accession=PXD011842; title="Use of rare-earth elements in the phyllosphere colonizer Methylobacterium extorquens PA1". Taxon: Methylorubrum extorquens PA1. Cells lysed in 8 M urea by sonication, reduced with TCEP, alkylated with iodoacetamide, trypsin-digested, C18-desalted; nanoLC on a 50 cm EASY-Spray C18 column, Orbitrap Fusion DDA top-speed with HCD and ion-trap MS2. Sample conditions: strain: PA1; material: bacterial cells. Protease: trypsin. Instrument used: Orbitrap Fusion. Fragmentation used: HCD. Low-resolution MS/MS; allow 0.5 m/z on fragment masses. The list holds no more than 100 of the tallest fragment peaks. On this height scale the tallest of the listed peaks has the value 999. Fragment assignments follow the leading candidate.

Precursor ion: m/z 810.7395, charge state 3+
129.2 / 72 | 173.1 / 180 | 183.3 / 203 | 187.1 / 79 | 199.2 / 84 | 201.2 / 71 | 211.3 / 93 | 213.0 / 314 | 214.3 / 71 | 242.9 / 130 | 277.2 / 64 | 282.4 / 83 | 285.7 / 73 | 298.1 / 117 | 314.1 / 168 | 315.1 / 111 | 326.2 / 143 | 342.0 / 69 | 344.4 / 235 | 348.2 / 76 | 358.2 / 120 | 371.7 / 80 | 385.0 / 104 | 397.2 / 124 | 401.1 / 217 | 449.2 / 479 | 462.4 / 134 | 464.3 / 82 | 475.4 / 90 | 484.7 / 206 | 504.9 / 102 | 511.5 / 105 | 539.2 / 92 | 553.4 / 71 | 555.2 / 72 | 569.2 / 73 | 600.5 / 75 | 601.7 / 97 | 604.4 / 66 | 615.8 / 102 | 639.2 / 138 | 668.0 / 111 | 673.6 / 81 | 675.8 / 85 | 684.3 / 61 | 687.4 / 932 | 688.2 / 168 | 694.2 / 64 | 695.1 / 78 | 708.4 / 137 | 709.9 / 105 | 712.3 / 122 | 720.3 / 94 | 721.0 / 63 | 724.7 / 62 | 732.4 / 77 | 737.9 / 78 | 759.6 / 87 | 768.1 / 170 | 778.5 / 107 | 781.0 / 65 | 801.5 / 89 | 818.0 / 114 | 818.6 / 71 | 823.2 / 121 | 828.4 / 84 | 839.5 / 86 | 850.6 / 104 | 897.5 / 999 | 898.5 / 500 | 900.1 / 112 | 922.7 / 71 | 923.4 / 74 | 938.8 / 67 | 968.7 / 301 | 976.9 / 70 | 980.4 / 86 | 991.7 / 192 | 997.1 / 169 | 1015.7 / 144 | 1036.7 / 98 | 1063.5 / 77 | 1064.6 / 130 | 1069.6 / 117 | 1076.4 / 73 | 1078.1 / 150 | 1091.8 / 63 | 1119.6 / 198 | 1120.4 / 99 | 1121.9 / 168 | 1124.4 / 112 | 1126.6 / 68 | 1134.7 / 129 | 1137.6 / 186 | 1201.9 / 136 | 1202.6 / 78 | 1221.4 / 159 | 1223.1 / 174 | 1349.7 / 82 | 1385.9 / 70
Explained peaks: none made
Possible sequences: not identified
Precursor neutral mass: 2429.197 Da